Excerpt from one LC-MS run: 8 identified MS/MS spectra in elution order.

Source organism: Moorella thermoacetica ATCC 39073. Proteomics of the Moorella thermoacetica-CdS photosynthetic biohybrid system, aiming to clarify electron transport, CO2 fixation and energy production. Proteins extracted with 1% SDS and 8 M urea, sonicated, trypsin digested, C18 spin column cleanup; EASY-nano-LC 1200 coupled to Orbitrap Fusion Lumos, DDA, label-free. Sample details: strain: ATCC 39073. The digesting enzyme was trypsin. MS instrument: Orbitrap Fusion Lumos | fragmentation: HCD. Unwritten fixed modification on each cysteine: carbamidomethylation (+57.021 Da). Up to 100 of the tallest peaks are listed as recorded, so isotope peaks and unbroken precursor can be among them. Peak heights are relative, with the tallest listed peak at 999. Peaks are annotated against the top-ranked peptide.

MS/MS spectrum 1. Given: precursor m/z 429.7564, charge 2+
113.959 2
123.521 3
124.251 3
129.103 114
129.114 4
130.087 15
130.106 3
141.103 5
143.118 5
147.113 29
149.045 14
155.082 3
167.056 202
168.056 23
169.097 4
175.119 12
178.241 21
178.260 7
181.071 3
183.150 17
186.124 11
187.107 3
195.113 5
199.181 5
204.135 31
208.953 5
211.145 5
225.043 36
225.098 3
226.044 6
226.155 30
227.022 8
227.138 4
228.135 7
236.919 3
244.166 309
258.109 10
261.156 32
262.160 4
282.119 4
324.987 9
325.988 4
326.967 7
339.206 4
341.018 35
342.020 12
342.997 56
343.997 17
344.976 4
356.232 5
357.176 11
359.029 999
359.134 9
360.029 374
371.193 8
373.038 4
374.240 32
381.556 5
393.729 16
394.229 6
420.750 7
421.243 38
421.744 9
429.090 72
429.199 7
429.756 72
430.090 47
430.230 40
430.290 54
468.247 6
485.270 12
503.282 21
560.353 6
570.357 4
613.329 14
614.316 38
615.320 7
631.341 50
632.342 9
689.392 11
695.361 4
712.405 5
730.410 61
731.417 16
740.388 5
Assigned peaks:
129.103: y1-18
130.087: y1-17
130.106: y1-18 13C
147.113: y1
186.124: y2-18
187.107: y2-17
204.135: y2
211.145: b2-17
261.156: y3
262.160: y3 13C
339.206: b3-17
356.232: b3
374.240: y4
420.750: prec-18^2
421.243: prec-17^2
421.744: prec-17^2 13C
429.756: prec^2
468.247: b4-17
485.270: b4
503.282: y5
613.329: y6-18
614.316: y6-17
615.320: y6-17 13C
631.341: y6
632.342: y6 13C
712.405: b7
730.410: y7
731.417: y7 13C
Call: KVQEIGGK 90%
Calculated monoisotopic mass: 857.4971 Da | Cleavages seen: 7 of 7 | Precursor neutral mass: 857.498 Da | Residues whose order the peaks leave open: none

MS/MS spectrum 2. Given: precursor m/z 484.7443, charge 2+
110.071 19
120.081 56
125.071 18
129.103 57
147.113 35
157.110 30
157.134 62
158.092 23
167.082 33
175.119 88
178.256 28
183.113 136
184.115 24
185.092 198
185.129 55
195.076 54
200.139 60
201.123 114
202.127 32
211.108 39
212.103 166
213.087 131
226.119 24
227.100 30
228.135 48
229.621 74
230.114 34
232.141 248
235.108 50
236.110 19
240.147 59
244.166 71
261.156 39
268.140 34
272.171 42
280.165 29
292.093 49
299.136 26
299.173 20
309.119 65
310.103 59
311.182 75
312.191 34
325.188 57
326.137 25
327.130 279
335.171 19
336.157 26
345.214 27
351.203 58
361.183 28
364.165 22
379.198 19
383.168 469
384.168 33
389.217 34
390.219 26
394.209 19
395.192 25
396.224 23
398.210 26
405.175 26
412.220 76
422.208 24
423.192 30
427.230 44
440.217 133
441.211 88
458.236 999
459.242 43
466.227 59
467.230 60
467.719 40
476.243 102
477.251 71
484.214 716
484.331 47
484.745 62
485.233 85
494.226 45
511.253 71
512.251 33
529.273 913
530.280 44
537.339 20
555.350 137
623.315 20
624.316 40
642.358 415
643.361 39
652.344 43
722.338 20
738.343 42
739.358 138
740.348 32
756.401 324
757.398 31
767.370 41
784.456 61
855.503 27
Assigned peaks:
157.110: y1-18
157.134: internal LA-28
158.092: y1-17
175.119: y1
185.092: a2
185.129: internal LA
195.076: b2-18
200.139: internal NL-28
212.103: internal PN
213.087: b2
228.135: internal NL
229.621: y4^2
232.141: y2
299.136: a3
299.173: internal NLA
309.119: b3-18
310.103: b3-17
325.188: internal PNL
327.130: b3
361.183: y3
396.224: internal PNLA
412.220: a4
422.208: b4-18
423.192: b4-17
427.230: y8^2
440.217: b4
441.211: y4-17
458.236: y4
459.242: y4 13C
484.745: prec^2
494.226: b5-17
511.253: b5
529.273: y5
530.280: y5 13C
642.358: y6
643.361: y6 13C
756.401: y7
757.398: y7 13C
Call: DPNLAPEGR 99%
Calculated monoisotopic mass: 967.4723 Da | Cleavages seen: 8 of 8 | Precursor neutral mass: 967.474 Da | Residues whose order the peaks leave open: none
Likely interfering peptide: EVDFSGANK/2 at m/z 483.73, with y1 147.113, y2 261.156, y4 389.217, y5 476.243, y6 623.315, y7 738.343

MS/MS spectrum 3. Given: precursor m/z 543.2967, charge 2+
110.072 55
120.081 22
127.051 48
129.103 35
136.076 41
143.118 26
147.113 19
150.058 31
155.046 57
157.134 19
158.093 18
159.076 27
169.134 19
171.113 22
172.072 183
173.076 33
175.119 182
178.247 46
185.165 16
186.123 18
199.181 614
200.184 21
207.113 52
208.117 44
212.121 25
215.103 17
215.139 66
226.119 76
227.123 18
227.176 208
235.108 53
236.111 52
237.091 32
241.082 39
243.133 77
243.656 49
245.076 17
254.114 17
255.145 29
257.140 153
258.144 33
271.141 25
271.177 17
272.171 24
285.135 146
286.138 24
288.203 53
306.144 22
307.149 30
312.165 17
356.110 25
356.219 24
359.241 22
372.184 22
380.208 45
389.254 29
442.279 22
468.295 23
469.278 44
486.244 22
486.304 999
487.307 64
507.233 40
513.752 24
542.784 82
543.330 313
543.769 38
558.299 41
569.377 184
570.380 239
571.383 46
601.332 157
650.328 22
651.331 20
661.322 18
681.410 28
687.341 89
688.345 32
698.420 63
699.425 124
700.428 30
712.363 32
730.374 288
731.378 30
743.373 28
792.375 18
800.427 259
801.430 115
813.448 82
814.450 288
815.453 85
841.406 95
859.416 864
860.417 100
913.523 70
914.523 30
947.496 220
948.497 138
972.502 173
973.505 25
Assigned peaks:
158.093: y1-17
175.119: y1
199.181: a2
200.184: a2 13C
215.139: internal TL
227.176: b2
243.133: internal LE
243.656: y4^2
245.076: internal ED
271.177: y2-17
288.203: y2
356.219: b3
389.254: y3
468.295: y4-18
469.278: y4-17
486.304: y4
487.307: y4 13C
601.332: y5
712.363: y6-18
730.374: y6
731.378: y6 13C
841.406: y7-18
859.416: y7
860.417: y7 13C
972.502: y8
973.505: y8 13C
Call: LLEEDPTLR 99%
Calculated monoisotopic mass: 1084.5764 Da | Cleavages seen: 8 of 8 | Precursor neutral mass: 1084.579 Da | Residues whose order the peaks leave open: none
Likely interfering peptide: GNVDEPLAIR/2 at m/z 542.29, with b2 172.072, b3 271.141, y3 359.241, y5 569.377, y6 698.420, y7 813.448

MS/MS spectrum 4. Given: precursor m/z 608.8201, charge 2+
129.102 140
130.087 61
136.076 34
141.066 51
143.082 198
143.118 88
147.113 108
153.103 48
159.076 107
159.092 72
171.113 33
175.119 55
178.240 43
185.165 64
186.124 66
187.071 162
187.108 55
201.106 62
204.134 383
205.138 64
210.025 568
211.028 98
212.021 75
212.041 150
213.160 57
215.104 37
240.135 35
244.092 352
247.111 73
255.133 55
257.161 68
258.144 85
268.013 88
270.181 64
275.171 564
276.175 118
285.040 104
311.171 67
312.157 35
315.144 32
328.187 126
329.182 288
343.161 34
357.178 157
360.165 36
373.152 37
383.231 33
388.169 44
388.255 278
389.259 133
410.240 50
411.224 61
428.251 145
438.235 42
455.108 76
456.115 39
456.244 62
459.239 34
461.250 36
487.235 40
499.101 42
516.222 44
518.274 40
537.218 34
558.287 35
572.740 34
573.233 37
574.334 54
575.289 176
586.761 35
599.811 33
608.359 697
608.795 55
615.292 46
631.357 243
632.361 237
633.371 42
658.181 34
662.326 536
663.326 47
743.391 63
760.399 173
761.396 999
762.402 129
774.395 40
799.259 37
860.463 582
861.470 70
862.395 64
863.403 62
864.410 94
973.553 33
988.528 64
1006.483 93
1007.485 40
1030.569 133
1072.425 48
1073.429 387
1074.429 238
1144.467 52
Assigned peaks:
129.102: y1-18
130.087: y1-17
143.118: internal GL-28
147.113: y1
159.076: a2
159.092: immonium W
171.113: internal GL
185.165: internal LV-28
187.071: b2
187.108: internal VS
213.160: internal LV
244.092: b3
257.161: y2-18
258.144: y2-17
270.181: internal GLV
275.171: y2
276.175: y2 13C
315.144: internal WQ
329.182: a4
357.178: b4
428.251: a5
438.235: b5-18
456.244: b5
461.250: y3
518.274: y4
575.289: y5
599.811: prec-18^2
662.326: y6
663.326: y6 13C
743.391: y7-18
761.396: y7
762.402: y7 13C
860.463: y8
861.470: y8 13C
973.553: y9
1030.569: y10
Call: GEGLVVSGGWQK 99%
Calculated monoisotopic mass: 1215.6248 Da | Cleavages seen: 10 of 11 | Precursor neutral mass: 1215.626 Da | Residues whose order the peaks leave open: G1-E2

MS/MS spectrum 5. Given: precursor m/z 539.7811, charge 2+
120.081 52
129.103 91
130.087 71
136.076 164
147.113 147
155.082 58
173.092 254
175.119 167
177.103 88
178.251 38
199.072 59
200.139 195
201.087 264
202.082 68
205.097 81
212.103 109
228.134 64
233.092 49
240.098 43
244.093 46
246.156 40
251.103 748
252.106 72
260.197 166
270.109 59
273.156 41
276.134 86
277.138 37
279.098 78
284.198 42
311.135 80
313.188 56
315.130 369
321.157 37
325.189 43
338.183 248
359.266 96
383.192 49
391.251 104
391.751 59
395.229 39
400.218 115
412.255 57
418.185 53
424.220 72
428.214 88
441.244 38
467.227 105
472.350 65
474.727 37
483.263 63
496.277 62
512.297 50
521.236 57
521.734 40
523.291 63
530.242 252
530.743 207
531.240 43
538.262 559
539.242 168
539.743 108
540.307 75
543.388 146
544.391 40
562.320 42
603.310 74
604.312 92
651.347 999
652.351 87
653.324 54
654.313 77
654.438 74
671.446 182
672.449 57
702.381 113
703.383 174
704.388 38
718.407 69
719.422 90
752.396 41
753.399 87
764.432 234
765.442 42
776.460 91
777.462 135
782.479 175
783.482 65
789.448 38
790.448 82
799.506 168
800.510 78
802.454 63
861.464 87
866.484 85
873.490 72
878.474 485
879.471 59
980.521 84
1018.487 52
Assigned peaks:
136.076: immonium Y
173.092: a2
175.119: y1
201.087: b2
315.130: b3
321.157: y2-17
338.183: y2
400.218: a4
412.255: internal NILA
428.214: b4
467.227: y3
521.236: y4-17
523.291: b5-18
651.347: y5
652.351: y5 13C
764.432: y6
765.442: y6 13C
878.474: y7
879.471: y7 13C
Call: AENILAEYR 99%
Calculated monoisotopic mass: 1077.5455 Da | Cleavages seen: 6 of 8 | Precursor neutral mass: 1077.548 Da | Residues whose order the peaks leave open: A1-E2, L5-A6
Likely interfering peptide: DYQQALVIK/2 at m/z 539.30, with y1 147.113, y2 260.197, b2 279.098, y3 359.266, y4 472.350, y5 543.388, y6 671.446, y7 799.506

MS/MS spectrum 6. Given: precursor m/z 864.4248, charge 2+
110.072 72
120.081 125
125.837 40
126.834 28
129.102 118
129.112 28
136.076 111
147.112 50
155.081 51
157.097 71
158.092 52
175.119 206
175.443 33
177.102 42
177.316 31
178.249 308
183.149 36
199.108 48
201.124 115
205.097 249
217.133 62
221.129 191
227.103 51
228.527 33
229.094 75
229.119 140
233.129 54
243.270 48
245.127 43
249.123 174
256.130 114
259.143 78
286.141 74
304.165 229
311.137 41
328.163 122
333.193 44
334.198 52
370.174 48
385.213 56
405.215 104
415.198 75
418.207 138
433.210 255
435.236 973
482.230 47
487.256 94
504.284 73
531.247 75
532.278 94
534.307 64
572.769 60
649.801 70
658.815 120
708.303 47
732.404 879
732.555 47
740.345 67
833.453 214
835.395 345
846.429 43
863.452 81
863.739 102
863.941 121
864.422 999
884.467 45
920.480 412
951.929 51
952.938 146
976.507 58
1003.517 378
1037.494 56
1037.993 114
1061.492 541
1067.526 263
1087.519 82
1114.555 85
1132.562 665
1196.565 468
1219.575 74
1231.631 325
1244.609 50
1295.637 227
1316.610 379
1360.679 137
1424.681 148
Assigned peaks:
120.081: immonium F
129.102: internal GV-28
129.112: immonium R
136.076: immonium Y
157.097: internal GV
158.092: y1-17
175.119: y1
177.102: a2
199.108: internal TP
201.124: internal TV
205.097: b2
229.119: internal VE
286.141: internal GVE
304.165: b3
405.215: a4
415.198: b4-18
418.207: y3-17
433.210: b4
435.236: y3
504.284: a5
532.278: b5
534.307: y4
732.404: y6
833.453: y7
864.422: prec^2
920.480: y8
1003.517: y9-64
1067.526: y9
1132.562: y10-64
1196.565: y10
1231.631: y11-64
1295.637: y11
1360.679: y12-64
1424.681: y12
Call: FGVEVEM(+15.99)STPTVPYR 90%
Calculated monoisotopic mass: 1726.8236 Da | Cleavages seen: 11 of 14 | Precursor neutral mass: 1726.835 Da | Residues whose order the peaks leave open: F1-G2, P10-T11, P13-Y14

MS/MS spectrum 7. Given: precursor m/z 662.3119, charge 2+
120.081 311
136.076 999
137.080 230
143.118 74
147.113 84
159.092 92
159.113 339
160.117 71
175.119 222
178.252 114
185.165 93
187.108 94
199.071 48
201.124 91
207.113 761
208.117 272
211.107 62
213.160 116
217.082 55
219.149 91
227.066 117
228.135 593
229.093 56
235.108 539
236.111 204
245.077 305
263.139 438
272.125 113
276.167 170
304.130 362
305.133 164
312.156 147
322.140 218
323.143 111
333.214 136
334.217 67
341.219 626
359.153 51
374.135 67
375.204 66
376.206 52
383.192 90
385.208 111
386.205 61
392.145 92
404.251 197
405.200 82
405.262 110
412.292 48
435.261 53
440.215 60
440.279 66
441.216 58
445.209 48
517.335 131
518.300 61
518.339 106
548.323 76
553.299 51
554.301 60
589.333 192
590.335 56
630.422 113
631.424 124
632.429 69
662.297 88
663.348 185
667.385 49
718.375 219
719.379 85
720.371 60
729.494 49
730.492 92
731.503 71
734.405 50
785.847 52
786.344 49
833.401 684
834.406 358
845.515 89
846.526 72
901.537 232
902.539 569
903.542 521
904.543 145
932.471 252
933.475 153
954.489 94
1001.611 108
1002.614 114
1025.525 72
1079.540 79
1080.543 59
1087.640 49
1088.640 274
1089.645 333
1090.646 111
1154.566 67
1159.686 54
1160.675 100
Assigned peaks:
120.081: immonium F
175.119: y1
217.082: a2
227.066: b2-18
245.077: b2
276.167: y2
374.135: b3-18
392.145: b3
518.300: y4
589.333: y5
590.335: y5 13C
718.375: y6
719.379: y6 13C
833.401: y7
834.406: y7 13C
932.471: y8
933.475: y8 13C
1079.540: y9
1080.543: y9 13C
Call: EDFVDEALETR 90%
Calculated monoisotopic mass: 1322.5990 Da | Cleavages seen: 8 of 10 | Precursor neutral mass: 1322.609 Da | Residues whose order the peaks leave open: E1-D2, L8-E9
Likely interfering peptide: YASVGDVIIASVK/2 at m/z 661.37, with y1 147.113, b2 235.108, b3 322.140, y3 333.214, y4 404.251, y5 517.335, y6 630.422, y9 901.537, y11 1087.640

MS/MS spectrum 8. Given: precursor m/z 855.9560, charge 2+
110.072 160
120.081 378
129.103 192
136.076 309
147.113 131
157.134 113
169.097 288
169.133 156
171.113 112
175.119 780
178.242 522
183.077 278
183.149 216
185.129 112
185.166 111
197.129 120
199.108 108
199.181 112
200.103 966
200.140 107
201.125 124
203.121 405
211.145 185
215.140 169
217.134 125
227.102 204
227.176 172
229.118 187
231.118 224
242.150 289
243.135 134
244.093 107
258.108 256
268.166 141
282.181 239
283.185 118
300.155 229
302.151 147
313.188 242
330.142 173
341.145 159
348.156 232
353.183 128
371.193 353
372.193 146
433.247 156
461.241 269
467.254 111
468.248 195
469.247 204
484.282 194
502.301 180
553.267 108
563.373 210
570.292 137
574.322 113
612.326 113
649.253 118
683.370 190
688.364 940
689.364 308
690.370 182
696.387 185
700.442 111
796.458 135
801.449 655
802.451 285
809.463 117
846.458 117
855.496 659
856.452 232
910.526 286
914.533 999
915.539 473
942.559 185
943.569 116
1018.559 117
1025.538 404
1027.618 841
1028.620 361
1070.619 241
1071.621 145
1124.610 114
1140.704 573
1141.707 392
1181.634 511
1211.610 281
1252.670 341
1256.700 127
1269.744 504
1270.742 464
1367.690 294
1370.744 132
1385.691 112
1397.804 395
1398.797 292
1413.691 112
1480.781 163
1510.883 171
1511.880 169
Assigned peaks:
120.081: immonium F
175.119: y1
203.121: a2
231.118: b2
696.387: y6
809.463: y7
910.526: y8
1025.538: y9
1124.610: y10
1181.634: y11
1252.670: y12
1367.690: y13
1480.781: y14
Call: MVLDAGVDTLGFVFAR 90%
Calculated monoisotopic mass: 1709.8811 Da | Cleavages seen: 10 of 15 | Precursor neutral mass: 1709.897 Da | Residues whose order the peaks leave open: M1-V2, G11-A15
Likely interfering peptide: AQIQELIILGELVDR/2 at m/z 855.50, with b2 200.103, b3 313.188, y4 502.301, b5 570.292, b6 683.370, y6 688.364, b7 796.458, y7 801.449, y8 914.533, y9 1027.618, y10 1140.704, y11 1269.744, y12 1397.804, y13 1510.883